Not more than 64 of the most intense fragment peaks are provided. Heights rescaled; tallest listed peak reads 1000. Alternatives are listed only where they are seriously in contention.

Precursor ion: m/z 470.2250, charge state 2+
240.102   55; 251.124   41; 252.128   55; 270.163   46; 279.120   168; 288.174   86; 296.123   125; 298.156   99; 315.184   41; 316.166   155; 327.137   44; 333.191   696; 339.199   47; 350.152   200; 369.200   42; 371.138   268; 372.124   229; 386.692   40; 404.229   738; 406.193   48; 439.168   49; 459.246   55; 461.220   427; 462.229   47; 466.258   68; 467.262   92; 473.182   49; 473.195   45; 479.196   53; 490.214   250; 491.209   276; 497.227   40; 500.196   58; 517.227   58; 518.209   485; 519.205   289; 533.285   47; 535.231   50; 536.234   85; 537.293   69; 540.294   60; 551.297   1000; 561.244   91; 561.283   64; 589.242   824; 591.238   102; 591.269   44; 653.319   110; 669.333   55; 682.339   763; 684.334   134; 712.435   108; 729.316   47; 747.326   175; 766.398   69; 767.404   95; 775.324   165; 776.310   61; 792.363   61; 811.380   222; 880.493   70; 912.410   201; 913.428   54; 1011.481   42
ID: QEMFAWK, 99%
Modified residues: none
Calculated mass: 938.4320 Da
Explained intensity: 62%
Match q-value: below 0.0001
Protein: Cytoplasmic dynein 1 heavy chain 1 (DYNC1H1, Q14204)
Species: Homo sapiens
Order not fixed by the main ion series: W6-K7
Fragment assignments:
240.102   55 ?; 251.124   41 ?; 252.128   55 ?; 270.163   46 ?; 279.120   168 ?; 288.174   86 ?; 296.123   125 ?; 298.156   99 ?; 315.184   41 y2-H2O; 316.166   155 y2-NH3; 327.137   44 ?; 333.191   696 y2; 339.199   47 ?; 350.152   200 int(MFA); 369.200   42 ?; 371.138   268 b3-H2O; 372.124   229 b3-NH3; 386.692   40 ?; 404.229   738 y3; 406.193   48 y6++; 439.168   49 ?; 459.246   55 ?; 461.220   427 precursor-H2O++; 462.229   47 ?; 466.258   68 ?; 467.262   92 ?; 473.182   49 ?; 473.195   45 ?; 479.196   53 int(EMFA); 490.214   250 ?; 491.209   276 ?; 497.227   40 ?; 500.196   58 ?; 517.227   58 ?; 518.209   485 b4-H2O; 519.205   289 ?; 533.285   47 y4-H2O; 535.231   50 ?; 536.234   85 int(MFAW); 537.293   69 ?; 540.294   60 ?; 551.297   1000 y4; 561.244   91 ?; 561.283   64 ?; 589.242   824 b5-H2O; 591.238   102 ?; 591.269   44 ?; 653.319   110 ?; 669.333   55 ?; 682.339   763 y5; 684.334   134 ?; 712.435   108 ?; 729.316   47 ?; 747.326   175 ?; 766.398   69 ?; 767.404   95 ?; 775.324   165 b6-H2O; 776.310   61 b6-NH3; 792.363   61 ?; 811.380   222 y6; 880.493   70 ?; 912.410   201 ?; 913.428   54 ?; 1011.481   42 ?

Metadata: The sample comes from Homo sapiens. Sample conditions: material: cerebral cortex; clinical group: chronic traumatic encephalopathy; extract: sarkosyl-insoluble fraction. Digestion of the proteins employed trypsin. Spectra from timsTOF Pro.